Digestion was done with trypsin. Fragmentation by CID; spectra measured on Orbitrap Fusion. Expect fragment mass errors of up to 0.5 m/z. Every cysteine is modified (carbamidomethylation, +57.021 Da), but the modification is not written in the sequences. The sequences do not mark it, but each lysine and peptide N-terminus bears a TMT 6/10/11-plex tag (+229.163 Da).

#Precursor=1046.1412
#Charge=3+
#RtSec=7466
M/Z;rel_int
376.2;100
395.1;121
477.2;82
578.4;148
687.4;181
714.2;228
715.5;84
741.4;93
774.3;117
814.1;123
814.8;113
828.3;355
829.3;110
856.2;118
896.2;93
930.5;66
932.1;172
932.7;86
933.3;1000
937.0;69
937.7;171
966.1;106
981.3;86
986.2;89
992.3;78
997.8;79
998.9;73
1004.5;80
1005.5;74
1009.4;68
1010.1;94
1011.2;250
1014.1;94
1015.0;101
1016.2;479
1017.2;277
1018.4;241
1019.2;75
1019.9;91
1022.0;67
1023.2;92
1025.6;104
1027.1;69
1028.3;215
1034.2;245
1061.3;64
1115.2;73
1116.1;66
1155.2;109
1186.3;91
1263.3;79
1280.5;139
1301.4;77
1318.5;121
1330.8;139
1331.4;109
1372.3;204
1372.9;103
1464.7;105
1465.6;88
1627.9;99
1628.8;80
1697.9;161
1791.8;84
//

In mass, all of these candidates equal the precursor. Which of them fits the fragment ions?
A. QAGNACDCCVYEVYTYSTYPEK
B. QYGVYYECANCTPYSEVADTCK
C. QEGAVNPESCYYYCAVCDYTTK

QEGAVNPESCYYYCAVCDYTTK, labeled C. For the b and y ions, the match counts are 4 for A, 4 for B and 15 for C.

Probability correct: 99%
Peak annotations:
y6	1016.2
b6	828.3
y6 isotope	1017.2
b15²⁺	1011.2
b5	714.2
y3	578.4
b20²⁺	1330.8
b19²⁺	1280.5
b12²⁺	814.1
y5	856.2
b6 isotope	829.3
y16²⁺	1155.2
b11	1464.7
y1	376.2
b13²⁺	896.2
y4	741.4
y8	1186.3
b11 isotope	1465.6
y2	477.2
b10	1301.4
y7	1115.2
b16²⁺	1061.3